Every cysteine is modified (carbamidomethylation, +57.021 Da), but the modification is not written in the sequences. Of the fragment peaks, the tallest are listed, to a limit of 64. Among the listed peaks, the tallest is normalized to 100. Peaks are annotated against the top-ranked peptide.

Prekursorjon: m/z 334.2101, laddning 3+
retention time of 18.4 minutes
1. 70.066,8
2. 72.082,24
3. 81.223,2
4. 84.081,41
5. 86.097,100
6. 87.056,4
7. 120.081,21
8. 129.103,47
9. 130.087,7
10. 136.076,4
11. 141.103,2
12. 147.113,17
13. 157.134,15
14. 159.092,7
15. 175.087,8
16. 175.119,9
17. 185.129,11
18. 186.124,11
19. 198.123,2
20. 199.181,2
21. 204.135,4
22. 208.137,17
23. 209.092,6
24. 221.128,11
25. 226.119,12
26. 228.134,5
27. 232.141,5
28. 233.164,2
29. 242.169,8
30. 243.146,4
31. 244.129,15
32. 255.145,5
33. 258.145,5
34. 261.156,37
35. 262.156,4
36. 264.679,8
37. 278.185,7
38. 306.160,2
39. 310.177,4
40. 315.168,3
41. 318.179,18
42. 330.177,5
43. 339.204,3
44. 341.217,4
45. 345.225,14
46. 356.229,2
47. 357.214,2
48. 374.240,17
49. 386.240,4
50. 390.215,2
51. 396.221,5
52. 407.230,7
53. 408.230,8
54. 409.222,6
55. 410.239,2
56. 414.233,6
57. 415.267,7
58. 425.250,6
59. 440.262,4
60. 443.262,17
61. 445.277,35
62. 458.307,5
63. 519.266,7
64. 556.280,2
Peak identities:
84.081: immonium K-NH3
86.097: immonium L/I
87.056: immonium N
129.103: y1-H2O
130.087: y1-NH3
147.113: y1
186.124: b2
243.146: y2-H2O
244.129: y2-NH3
255.145: b3-H2O
258.145: internal-SGL
261.156: y2
330.177: b4
356.229: y7-NH3^2
357.214: y3-NH3
374.240: y3
386.240: internal-KSGL
415.267: a5
425.250: b5-H2O
443.262: b5
445.277: y4
Candidate: GKSGLLALNK, 0.99
Mods: none
Chemical formula: C44H81N13O13
Calculated mass: 999.6077 Da
Matched intensity: 56%
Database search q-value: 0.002
Measured neutral mass: 999.608 Da
Residues the ladder does not order: G1-K2, S3-G4

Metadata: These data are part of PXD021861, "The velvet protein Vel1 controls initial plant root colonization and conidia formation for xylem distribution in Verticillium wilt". Source organism: Verticillium dahliae JR2. Conditions of this sample: strain: JR2; material: vegetative mycelium; medium: potato dextrose medium; time: 72 h growth; extract: GFP-Trap affinity pull-down eluate. Proteins were subjected to digestion with trypsin. Mass spectrometer Q Exactive HF, fragmentation HCD.